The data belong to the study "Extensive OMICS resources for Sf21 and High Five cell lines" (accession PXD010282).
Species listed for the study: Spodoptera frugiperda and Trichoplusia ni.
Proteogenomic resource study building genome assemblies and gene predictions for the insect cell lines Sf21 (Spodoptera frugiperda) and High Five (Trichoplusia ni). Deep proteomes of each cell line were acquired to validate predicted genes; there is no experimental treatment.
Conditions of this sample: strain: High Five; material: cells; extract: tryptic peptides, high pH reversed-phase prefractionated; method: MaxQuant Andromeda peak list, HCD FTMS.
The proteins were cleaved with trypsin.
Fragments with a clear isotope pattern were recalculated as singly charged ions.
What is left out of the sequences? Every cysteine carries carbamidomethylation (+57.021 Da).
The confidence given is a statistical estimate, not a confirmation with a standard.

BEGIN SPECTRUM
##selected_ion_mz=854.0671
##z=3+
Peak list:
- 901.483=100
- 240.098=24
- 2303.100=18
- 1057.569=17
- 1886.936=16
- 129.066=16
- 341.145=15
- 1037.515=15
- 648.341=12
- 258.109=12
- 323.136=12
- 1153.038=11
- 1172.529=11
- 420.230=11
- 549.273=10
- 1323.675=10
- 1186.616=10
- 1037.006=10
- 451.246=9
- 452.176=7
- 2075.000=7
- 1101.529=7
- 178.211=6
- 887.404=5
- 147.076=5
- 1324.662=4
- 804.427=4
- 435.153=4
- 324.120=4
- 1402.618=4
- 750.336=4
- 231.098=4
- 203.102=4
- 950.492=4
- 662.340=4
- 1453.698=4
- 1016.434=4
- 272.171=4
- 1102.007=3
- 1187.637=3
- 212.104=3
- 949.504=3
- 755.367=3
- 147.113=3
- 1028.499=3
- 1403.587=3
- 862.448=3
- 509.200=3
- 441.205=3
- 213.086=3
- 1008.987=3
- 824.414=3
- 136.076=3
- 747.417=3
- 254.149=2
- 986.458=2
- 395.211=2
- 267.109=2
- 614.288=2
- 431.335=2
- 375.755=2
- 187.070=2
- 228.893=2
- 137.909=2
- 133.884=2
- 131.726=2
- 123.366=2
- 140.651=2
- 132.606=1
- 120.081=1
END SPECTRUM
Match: EQTEGEYSALEHEGVPGVVECLK
Confidence in the match: 0.99
Close rivals: none
Formula: C109H170N28O41S
Calculated monoisotopic mass: 2559.1799 Da
Explained intensity: 66%
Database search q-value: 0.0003
Species: Trichoplusia ni
Order not fixed by the main ion series: E1-Q2, G5-E6, S8-E11, G14-V15, C21-L22
Fragment assignments:
136.08  Y immonium
147.11  y1
187.07  EG internal
203.10  TE-CO internal
213.09  TE-H2O internal
231.10  TE internal
240.10  b2-H2O
254.15  GVP internal
258.11  b2
267.11  EH internal
341.15  b3-H2O
420.23  y3
451.25  y8^2
549.27  y4
648.34  y5
662.34  y12^2
747.42  y6
804.43  y7
862.45  y16^2
901.48  y8
1028.50  y19-NH3^2
1037.01  y19^2
1037.52  y19^2 iso1
1057.57  y10
1101.53  y20^2
1186.62  y11
1323.68  y12
1886.94  y17
2303.10  y21